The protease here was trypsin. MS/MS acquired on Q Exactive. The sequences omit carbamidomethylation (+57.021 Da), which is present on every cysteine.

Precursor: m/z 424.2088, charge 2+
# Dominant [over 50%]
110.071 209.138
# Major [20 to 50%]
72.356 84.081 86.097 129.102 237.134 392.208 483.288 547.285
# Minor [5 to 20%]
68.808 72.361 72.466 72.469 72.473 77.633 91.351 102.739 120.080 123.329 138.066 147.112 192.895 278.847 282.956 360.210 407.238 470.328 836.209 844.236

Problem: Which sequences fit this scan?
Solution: HVGLM[Oxidation]M[Oxidation]K (95%)

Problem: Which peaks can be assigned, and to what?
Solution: 147.11 y1 | 237.13 b2 | 407.24 b4 | 129.10 y1-H2O | 209.14 a2 | 84.08 immonium K-NH3 | 86.10 immonium L/I | 110.07 immonium H

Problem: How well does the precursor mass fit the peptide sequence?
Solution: Using the theoretical m/z of 424.2119, one obtains an error of -7.2 ppm.